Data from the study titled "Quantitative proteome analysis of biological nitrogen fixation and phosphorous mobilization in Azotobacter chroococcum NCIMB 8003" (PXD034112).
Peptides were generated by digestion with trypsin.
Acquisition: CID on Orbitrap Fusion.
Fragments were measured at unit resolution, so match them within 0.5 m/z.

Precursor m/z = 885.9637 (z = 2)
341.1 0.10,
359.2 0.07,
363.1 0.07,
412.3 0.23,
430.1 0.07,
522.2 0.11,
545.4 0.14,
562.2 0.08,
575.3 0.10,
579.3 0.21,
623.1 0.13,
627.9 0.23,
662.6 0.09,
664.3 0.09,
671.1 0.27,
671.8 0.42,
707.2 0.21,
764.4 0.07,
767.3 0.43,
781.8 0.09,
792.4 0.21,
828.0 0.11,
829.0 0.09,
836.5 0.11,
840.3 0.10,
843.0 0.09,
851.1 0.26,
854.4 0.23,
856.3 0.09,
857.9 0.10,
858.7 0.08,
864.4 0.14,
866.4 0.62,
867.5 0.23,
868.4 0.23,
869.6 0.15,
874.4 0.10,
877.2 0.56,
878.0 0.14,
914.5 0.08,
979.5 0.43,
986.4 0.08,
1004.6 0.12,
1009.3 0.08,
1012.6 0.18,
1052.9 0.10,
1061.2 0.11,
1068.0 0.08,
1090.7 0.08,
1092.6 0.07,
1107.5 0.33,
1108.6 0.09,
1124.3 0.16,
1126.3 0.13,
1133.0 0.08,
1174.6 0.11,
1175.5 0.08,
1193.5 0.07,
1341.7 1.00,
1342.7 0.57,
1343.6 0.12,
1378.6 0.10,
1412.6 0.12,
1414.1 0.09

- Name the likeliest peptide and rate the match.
  SGTLAPHQIVGMGEAFR
Conf.: 0.99
Also possible: none close

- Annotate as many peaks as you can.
  341.1 is b4-H2O+; 359.2 is b4+; 412.3 is b5-H2O+; 430.1 is b5+; 522.2 is y4+; 562.2 is y5-NH3+; 579.3 is y5+; 623.1 is y11++; 664.3 is b7+; 671.8 is y12++; 764.4 is a8+; 767.3 is y7+; 792.4 is b8+; 866.4 is y8+; 867.5 is y8+ isotope; 877.2 is parent-H2O++; 979.5 is y9+; 1004.6 is b10+; 1107.5 is y10+; 1108.6 is y10+ isotope; 1174.6 is b12-H2O+; 1341.7 is y12+; 1342.7 is y12+ isotope; 1378.6 is b14+; 1412.6 is y13+